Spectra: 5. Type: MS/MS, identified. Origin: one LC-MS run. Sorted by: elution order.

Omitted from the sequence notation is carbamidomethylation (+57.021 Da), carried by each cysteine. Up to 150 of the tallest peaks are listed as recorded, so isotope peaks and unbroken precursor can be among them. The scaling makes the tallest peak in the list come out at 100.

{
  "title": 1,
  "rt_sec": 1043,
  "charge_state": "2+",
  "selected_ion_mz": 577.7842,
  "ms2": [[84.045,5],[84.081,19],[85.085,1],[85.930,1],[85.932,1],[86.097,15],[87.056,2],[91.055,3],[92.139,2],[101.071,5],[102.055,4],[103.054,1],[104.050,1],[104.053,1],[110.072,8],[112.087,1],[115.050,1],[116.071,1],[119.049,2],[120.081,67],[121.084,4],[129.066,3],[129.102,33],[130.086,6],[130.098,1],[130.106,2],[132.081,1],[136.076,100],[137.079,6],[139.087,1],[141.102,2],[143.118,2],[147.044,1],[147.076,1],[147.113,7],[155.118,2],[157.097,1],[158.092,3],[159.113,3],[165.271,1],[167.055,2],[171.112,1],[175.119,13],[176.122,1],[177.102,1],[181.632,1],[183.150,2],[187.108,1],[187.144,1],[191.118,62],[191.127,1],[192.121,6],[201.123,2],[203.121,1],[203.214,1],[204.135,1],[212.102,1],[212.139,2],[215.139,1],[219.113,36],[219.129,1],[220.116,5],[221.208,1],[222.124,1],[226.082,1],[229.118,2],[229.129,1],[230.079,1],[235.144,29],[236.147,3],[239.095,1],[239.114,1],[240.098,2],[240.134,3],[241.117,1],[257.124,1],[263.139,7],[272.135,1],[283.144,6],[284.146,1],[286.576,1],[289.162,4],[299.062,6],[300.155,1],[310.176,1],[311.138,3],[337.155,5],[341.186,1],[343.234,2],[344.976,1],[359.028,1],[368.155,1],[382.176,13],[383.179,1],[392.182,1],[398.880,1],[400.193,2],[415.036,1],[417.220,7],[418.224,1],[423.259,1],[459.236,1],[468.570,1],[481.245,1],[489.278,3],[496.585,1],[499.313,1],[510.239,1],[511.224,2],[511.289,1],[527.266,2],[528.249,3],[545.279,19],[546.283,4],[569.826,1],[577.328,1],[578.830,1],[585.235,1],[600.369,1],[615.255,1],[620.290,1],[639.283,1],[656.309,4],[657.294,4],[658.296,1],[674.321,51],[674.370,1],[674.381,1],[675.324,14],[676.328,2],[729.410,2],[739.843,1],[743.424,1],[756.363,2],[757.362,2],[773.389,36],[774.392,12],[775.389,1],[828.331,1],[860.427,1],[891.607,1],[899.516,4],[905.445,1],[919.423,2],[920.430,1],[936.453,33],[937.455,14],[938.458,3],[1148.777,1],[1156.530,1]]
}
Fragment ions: 175.119 = y1 +R; 289.162 = y2 +N; 417.220 = y3 +Q; 545.279 = y4 +Q; 674.321 = y5 +E; 773.389 = y6 +V; 936.453 = y7 +Y; 219.113 = b2 +AF; 382.176 = b3 +Y; 481.245 = b4 +V; 158.092 = y1-NH3; 272.135 = y2-NH3; 400.193 = y3-NH3; 527.266 = y4-H2O; 528.249 = y4-NH3; 656.309 = y5-H2O; 657.294 = y5-NH3; 756.363 = y6-NH3; 919.423 = y7-NH3; 191.118 = a2; 201.123 = int. VE-CO; 229.118 = int. VE; 229.129 = int. QQ-CO; 235.144 = int. YV-CO; 257.124 = int. QQ; 263.139 = int. YV; 283.144 = int. FY-CO; 311.138 = int. FY; 392.182 = int. YVE; 84.045 = immonium E-H2O; 87.056 = immonium N; 101.071 = immonium Q; 102.055 = immonium E; 112.087 = immonium R-NH3; 120.081 = immonium F; 136.076 = immonium Y; 121.084 = immonium F 13C; 137.079 = immonium Y 13C; 176.122 = y1 13C; 192.121 = a2 13C; 220.116 = b2 13C; 236.147 = int. YV-CO 13C; 284.146 = int. FY-CO 13C; 383.179 = b3 13C; 418.224 = y3 13C; 546.283 = y4 13C; 658.296 = y5-NH3 13C; 675.324 = y5 13C; 676.328 = y5 13C2; 774.392 = y6 13C; 775.389 = y6 13C2; 920.430 = y7-NH3 13C; 937.455 = y7 13C; 938.458 = y7 13C2
First choice: AFYVEQQNR (high, 99%)
Molecular formula: C51H75N15O16 | Monoisotopic mass: 1153.5516 Da

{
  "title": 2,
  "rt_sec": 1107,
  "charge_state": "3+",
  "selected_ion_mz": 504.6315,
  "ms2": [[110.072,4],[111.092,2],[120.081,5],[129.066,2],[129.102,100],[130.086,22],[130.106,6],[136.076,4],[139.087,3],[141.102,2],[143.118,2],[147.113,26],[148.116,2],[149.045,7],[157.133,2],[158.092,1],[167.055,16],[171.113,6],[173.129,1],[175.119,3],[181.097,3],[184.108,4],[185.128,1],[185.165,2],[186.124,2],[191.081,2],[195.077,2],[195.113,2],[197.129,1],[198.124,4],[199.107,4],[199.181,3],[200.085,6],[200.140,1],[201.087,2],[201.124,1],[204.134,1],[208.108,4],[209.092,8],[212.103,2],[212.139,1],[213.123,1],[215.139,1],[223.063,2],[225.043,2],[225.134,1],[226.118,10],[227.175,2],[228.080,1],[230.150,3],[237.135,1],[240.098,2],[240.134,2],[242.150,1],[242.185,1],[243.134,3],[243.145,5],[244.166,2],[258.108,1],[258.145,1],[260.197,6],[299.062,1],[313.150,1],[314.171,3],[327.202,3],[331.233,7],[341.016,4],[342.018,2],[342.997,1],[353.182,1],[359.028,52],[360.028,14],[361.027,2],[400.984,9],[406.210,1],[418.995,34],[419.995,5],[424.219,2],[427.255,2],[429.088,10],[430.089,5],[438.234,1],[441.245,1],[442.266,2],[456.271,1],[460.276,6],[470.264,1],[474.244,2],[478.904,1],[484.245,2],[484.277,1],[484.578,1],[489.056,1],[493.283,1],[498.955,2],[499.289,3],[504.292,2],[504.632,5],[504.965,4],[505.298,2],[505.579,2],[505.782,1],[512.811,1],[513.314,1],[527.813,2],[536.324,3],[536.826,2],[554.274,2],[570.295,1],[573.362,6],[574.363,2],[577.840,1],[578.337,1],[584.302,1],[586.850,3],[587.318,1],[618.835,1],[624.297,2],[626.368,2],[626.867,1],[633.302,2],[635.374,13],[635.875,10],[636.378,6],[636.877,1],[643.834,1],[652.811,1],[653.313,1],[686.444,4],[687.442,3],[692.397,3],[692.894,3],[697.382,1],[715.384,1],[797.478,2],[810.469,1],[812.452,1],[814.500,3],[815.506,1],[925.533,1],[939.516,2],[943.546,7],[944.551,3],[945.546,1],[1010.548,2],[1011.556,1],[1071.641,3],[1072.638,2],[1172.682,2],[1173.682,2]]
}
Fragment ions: 147.113 = y1 +K; 260.197 = y2 +L; 331.233 = y3 +A; 460.276 = y4 +E; 573.362 = y5 +I; 686.444 = y6 +L; 814.500 = y7 +Q; 943.546 = y8 +E; 1071.641 = y9 +K; 536.324 = y9++; 1172.682 = y10 +T; 586.850 = y10++; 635.374 = y11++ +P; 692.397 = y12++ +N; 243.145 = b2 +KN; 441.245 = b4 +PT; 939.516 = b8; 470.264 = b8++; 129.102 = y1-H2O; 130.086 = y1-NH3; 242.185 = y2-H2O; 442.266 = y4-H2O; 797.478 = y7-NH3; 925.533 = y8-H2O; 527.813 = y9-NH3++; 577.840 = y10-H2O++; 578.337 = y10-NH3++; 626.368 = y11-H2O++; 225.134 = b2-H2O; 226.118 = b2-NH3; 424.219 = b4-NH3; 498.955 = precursor-NH3+++; 504.632 = precursor+++; 313.150 = int. NPT; 314.171 = int. IEA; 327.202 = int. PTK; 427.255 = int. LIEA; 484.277 = int. EQLI; 499.289 = int. KEQL; 584.302 = int. PTKEQ; 130.106 = y1-H2O 13C; 148.116 = y1 13C; 504.965 = precursor+++ 13C; 505.298 = precursor+++ 13C2; 536.826 = y9++ 13C; 574.363 = y5 13C; 626.867 = y11-H2O++ 13C; 635.875 = y11++ 13C; 636.378 = y11++ 13C2; 636.877 = y11++ 13C3; 687.442 = y6 13C; 692.894 = y12++ 13C; 815.506 = y7 13C; 944.551 = y8 13C; 1072.638 = y9 13C; 1173.682 = y10 13C
First choice: KNPTKEQLIEALK (high, 99%)
Molecular formula: C67H118N18O21 | Monoisotopic mass: 1510.8719 Da

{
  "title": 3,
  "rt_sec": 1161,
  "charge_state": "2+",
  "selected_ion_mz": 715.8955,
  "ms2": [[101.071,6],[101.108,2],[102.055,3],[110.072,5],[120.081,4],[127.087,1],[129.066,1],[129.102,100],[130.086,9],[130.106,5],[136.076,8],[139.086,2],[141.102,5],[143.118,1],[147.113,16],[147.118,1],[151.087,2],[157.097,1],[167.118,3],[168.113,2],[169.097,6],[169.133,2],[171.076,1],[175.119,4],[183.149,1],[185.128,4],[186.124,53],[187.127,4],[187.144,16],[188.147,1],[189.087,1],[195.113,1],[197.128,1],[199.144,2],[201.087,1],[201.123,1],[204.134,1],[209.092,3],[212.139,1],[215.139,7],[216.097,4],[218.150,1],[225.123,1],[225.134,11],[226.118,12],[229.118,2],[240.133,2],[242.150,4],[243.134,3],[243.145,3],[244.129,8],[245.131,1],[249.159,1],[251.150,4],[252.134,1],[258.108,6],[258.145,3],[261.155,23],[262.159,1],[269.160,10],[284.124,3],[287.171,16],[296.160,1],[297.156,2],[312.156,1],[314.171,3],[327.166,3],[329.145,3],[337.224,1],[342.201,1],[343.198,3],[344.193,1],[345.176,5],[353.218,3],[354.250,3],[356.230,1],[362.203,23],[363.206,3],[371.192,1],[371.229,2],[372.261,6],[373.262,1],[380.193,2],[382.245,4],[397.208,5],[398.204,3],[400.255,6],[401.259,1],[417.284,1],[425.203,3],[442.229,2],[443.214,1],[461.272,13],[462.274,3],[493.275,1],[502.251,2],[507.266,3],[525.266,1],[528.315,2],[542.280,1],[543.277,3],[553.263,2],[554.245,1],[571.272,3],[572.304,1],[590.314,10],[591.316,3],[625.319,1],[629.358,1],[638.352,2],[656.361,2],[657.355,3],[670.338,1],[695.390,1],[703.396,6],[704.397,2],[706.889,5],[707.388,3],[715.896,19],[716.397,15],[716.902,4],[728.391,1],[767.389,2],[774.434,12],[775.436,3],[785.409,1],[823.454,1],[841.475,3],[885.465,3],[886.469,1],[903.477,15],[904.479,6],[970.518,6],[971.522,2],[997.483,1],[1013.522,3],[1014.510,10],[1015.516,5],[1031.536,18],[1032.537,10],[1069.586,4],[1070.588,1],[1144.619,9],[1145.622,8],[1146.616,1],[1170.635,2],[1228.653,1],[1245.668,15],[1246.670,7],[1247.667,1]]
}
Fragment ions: 147.113 = y1 +K; 261.155 = y2 +N; 362.203 = y3 +T; 461.272 = y4 +V; 590.314 = y5 +E; 703.396 = y6 +L; 774.434 = y7 +A; 903.477 = y8 +E; 1031.536 = y9 +Q; 1144.619 = y10 +I; 1245.668 = y11 +T; 186.124 = b2 +GK; 287.171 = b3 +T; 400.255 = b4 +I; 528.315 = b5 +Q; 657.355 = b6 +E; 728.391 = b7 +A; 841.475 = b8 +L; 970.518 = b9 +E; 1069.586 = b10 +V; 1170.635 = b11 +T; 129.102 = y1-H2O; 130.086 = y1-NH3; 243.145 = y2-H2O; 244.129 = y2-NH3; 344.193 = y3-H2O; 345.176 = y3-NH3; 572.304 = y5-H2O; 343.198 = y6-H2O++; 885.465 = y8-H2O; 1013.522 = y9-H2O; 1014.510 = y9-NH3; 507.266 = y9-H2O++; 168.113 = b2-H2O; 169.097 = b2-NH3; 269.160 = b3-H2O; 382.245 = b4-H2O; 372.261 = a4; 629.358 = a6; 706.889 = precursor-H2O++; 715.896 = precursor++; 185.128 = int. AL; 187.144 = int. TI-CO; 197.128 = int. TI-H2O; 201.087 = int. EA; 201.123 = int. VT; 215.139 = int. TI; 216.097 = int. TN; 225.123 = int. LE-H2O; 229.118 = int. EV; 242.150 = int. IQ; 243.134 = int. LE; 258.108 = int. QE; 296.160 = int. EAL-H2O; 314.171 = int. EAL; 329.145 = int. QEA; 342.201 = int. LEV; 371.192 = int. IQE; 442.229 = int. IQEA; 443.214 = int. EALE; 101.071 = immonium Q; 101.108 = immonium K; 102.055 = immonium E; 130.106 = y1-H2O 13C; 187.127 = b2 13C; 188.147 = int. TI-CO 13C; 245.131 = y2-NH3 13C; 262.159 = y2 13C; 363.206 = y3 13C; 373.262 = a4 13C; 401.259 = b4 13C; 462.274 = y4 13C; 591.316 = y5 13C; 704.397 = y6 13C; 707.388 = precursor-H2O++ 13C; 716.397 = precursor++ 13C; 716.902 = precursor++ 13C2; 775.436 = y7 13C; 886.469 = y8-H2O 13C; 904.479 = y8 13C; 971.522 = b9 13C; 1015.516 = y9-NH3 13C; 1032.537 = y9 13C; 1070.588 = b10 13C; 1145.622 = y10 13C; 1146.616 = y10 13C2; 1246.670 = y11 13C; 1247.667 = y11 13C2
First choice: GKTIQEALEVTNK (high, 99%)
Molecular formula: C61H107N17O22 | Monoisotopic mass: 1429.7777 Da

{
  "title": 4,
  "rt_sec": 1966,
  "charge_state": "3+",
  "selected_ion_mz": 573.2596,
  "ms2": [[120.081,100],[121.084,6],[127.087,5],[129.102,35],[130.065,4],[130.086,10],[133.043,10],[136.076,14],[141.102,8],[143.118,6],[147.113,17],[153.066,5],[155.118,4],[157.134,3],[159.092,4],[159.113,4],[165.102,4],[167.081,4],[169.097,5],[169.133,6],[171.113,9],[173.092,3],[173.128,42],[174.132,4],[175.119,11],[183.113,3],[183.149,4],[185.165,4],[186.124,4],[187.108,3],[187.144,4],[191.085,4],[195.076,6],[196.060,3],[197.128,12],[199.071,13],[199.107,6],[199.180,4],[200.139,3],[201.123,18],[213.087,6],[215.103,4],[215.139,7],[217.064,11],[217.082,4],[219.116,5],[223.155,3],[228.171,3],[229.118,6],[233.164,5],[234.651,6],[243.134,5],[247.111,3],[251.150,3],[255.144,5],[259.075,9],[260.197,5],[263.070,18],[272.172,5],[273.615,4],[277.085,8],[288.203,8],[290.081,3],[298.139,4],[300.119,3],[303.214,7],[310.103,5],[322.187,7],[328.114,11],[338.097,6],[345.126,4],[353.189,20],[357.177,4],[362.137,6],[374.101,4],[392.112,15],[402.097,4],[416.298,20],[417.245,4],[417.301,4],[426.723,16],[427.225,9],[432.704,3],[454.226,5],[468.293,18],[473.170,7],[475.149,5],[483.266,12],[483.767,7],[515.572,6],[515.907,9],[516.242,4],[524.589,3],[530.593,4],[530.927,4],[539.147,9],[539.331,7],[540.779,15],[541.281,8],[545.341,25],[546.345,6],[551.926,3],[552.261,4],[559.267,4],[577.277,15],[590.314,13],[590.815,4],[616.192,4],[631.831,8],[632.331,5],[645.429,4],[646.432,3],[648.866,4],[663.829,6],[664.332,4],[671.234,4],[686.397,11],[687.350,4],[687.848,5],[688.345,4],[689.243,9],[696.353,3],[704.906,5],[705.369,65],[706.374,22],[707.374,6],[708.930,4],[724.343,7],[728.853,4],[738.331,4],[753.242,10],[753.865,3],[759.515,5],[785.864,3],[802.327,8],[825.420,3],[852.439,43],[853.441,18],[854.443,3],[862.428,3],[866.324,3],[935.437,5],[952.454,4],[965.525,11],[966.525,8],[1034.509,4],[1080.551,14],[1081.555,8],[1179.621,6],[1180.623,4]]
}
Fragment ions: 147.113 = y1 +K; 303.214 = y2 +R; 416.298 = y3 +L; 545.341 = y4 +E; 705.369 = y5 +C; 353.189 = y5++; 852.439 = y6 +F; 426.723 = y6++; 965.525 = y7 +L; 483.266 = y7++; 1080.551 = y8 +D; 540.779 = y8++; 1179.621 = y9 +V; 590.314 = y9++; 663.829 = y10++ +M[+15.9949]; 785.864 = y12++ +DE; 263.070 = b2 +M[+15.9949]D; 392.112 = b3 +E; 539.147 = b4 +M[+15.9949]; 753.242 = b6 +VD; 866.324 = b7 +L; 129.102 = y1-H2O; 130.086 = y1-NH3; 200.139 = y3-NH3++; 631.831 = y10-CH4SO++; 753.865 = y12-CH4SO++; 199.071 = b2-CH4SO; 328.114 = b3-CH4SO; 374.101 = b3-H2O; 475.149 = b4-CH4SO; 689.243 = b6-CH4SO; 802.327 = b7-CH4SO; 551.926 = precursor-CH4SO+++; 187.108 = int. VD-CO; 201.123 = int. DL-CO; 215.103 = int. VD; 215.139 = int. EL-CO; 219.116 = int. M[+15.9949]V-CO; 229.118 = int. DL; 243.134 = int. EL; 247.111 = int. M[+15.9949]V; 259.075 = int. EM[+15.9949]-H2O; 277.085 = int. EM[+15.9949]; 290.081 = int. CE; 362.137 = int. M[+15.9949]VD; 559.267 = int. CELR; 120.081 = immonium F; 133.043 = immonium C(cam); 121.084 = immonium F 13C; 417.301 = y3 13C; 427.225 = y6++ 13C; 483.767 = y7++ 13C; 541.281 = y8++ 13C; 546.345 = y4 13C; 552.261 = precursor-CH4SO+++ 13C; 590.815 = y9++ 13C; 632.331 = y10-CH4SO++ 13C; 664.332 = y10++ 13C; 706.374 = y5 13C; 707.374 = y5 13C2; 853.441 = y6 13C; 854.443 = y6 13C2; 966.525 = y7 13C; 1081.555 = y8 13C; 1180.623 = y9 13C
First choice: M[+15.9949]DEM[+15.9949]VDLFCELRK (high, 99%)
Molecular formula: C71H116N18O25S3 | Monoisotopic mass: 1716.7521 Da

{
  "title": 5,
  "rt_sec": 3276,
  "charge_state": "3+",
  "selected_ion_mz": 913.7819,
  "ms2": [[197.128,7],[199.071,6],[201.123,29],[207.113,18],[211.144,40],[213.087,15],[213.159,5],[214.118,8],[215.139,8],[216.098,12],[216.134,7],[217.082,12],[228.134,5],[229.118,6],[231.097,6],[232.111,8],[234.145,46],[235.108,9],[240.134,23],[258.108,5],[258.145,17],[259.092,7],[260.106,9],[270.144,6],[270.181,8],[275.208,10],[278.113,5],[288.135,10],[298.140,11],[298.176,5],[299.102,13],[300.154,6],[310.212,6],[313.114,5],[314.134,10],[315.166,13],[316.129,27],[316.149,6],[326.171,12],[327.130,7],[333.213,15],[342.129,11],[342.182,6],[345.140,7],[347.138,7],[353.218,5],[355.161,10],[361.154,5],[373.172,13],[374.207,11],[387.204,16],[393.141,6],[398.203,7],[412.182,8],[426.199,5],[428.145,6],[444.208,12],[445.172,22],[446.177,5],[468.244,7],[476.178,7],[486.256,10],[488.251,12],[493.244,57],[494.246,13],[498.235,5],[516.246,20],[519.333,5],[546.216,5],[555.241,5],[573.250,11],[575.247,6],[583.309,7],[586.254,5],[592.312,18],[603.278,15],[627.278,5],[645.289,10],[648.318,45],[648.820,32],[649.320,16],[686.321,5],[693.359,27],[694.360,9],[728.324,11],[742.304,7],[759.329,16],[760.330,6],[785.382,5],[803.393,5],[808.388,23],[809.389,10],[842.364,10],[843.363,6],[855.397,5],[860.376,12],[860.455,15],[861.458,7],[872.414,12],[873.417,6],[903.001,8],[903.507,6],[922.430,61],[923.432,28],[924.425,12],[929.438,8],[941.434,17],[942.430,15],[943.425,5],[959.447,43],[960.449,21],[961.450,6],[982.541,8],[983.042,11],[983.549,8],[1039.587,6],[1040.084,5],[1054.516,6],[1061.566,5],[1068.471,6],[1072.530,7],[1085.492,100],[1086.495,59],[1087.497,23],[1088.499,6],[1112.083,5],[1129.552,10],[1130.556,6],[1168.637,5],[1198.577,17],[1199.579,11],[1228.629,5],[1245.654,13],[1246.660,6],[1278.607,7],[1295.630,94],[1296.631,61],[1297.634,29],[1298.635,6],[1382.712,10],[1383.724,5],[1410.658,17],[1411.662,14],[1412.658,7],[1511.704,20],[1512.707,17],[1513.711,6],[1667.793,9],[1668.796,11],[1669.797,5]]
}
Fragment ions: 234.145 = y2 +SK; 333.213 = y3 +V; 493.244 = y4 +C; 592.312 = y5 +V; 693.359 = y6 +T; 808.388 = y7 +D; 922.430 = y8 +N; 1085.492 = y9 +Y; 1198.577 = y10 +I; 1295.630 = y11 +P; 648.318 = y11++; 1410.658 = y12 +D; 1511.704 = y13 +T; 1667.793 = y15 +GV; 201.123 = b2 +SI; 387.204 = b3 +W; 516.246 = b4 +E; 645.289 = b5 +E; 860.376 = b7 +TN; 959.447 = b8 +V; 1072.530 = b9 +I; 1129.552 = b10 +G; 1228.629 = b11 +V; 216.134 = y2-H2O; 1068.471 = y9-NH3; 1278.607 = y11-NH3; 498.235 = b4-H2O; 627.278 = b5-H2O; 728.324 = b6-H2O; 842.364 = b7-H2O; 941.434 = b8-H2O; 1054.516 = b9-H2O; 488.251 = a4; 199.071 = int. TD-H2O; 211.144 = int. PI; 213.087 = int. DP; 213.159 = int. VI; 214.118 = int. NV; 216.098 = int. TN; 217.082 = int. TD; 231.097 = int. ET; 232.111 = int. VC-CO; 259.092 = int. EE; 260.106 = int. VC; 270.181 = int. VIG; 278.113 = int. YN; 288.135 = int. WE-CO; 298.140 = int. VTD-H2O; 314.134 = int. TDP; 315.166 = int. TNV; 316.129 = int. WE; 316.149 = int. VTD; 326.171 = int. DPI; 327.130 = int. ETN-H2O; 345.140 = int. ETN; 347.138 = int. CVS; 361.154 = int. TVC; 373.172 = int. GVTD; 374.207 = int. PIY; 393.141 = int. YND; 444.208 = int. ETNV; 445.172 = int. WEE; 476.178 = int. DTVC; 546.216 = int. WEET; 603.278 = int. PIYND; 446.177 = int. WEE 13C; 494.246 = y4 13C; 648.820 = y11++ 13C; 649.320 = y11++ 13C2; 694.360 = y6 13C; 809.389 = y7 13C; 843.363 = b7-H2O 13C; 923.432 = y8 13C; 942.430 = b8-H2O 13C; 943.425 = b8-H2O 13C2; 960.449 = b8 13C; 961.450 = b8 13C2; 1086.495 = y9 13C; 1087.497 = y9 13C2; 1088.499 = y9 13C3; 1130.556 = b10 13C; 1199.579 = y10 13C; 1296.631 = y11 13C; 1297.634 = y11 13C2; 1298.635 = y11 13C3; 1411.662 = y12 13C; 1412.658 = y12 13C2; 1512.707 = y13 13C; 1513.711 = y13 13C2; 1668.796 = y15 13C; 1669.797 = y15 13C2
First choice: SIWEETNVIGVTDPIYNDTVCVSK (high, 99%)
Molecular formula: C120H187N29O42S | Monoisotopic mass: 2738.3109 Da
Another precursor seems to contribute: GLSFETLDSIQKLTGQMPLVLHGGTGIPEDMIKK, charge 4, m/z 914.24; its peaks: 258.145 = b3; 275.208 = y2; 519.333 = y4; 860.455 = y7; 1245.654 = y12; 1382.712 = y13

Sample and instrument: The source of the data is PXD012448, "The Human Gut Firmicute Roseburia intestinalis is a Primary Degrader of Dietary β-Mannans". The sample is from Roseburia intestinalis L1-82. Peptides were produced with trypsin as the protease. Instrument and fragmentation method: Q Exactive, HCD.